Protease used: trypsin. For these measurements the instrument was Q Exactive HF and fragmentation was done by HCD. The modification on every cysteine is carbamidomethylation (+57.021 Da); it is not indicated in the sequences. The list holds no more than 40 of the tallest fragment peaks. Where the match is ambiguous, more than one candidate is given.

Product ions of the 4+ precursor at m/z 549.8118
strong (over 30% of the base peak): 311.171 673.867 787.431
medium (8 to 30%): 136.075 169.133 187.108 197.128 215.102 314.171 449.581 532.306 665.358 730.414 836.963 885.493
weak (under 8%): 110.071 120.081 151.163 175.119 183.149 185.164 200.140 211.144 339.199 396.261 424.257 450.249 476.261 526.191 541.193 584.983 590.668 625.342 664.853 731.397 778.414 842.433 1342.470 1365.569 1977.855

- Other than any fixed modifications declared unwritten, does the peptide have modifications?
  No.

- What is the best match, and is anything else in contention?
  VDVIPVNLPGEHGQRLPISR
Certainty: secure

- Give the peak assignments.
  110.07	imm(H)
169.13	internal PV-CO
175.12	y1+
183.15	internal IP-CO
187.11	a2+
197.13	internal PV
211.14	internal IP
215.10	b2+
311.17	internal PVN
314.17	b3+
424.26	internal IPVN
449.58	y12+++
532.31	y9++
590.67	y16+++
625.34	y11++
665.36	y12-NH3++
673.87	y12++
730.41	y13++
787.43	y14++
836.96	y15++
885.49	y16++

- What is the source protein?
  Fibronectin (FN1, P02751), residues 939 to 958.

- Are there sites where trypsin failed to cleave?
  1 missed, following R15.

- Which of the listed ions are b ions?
  b2 and b3.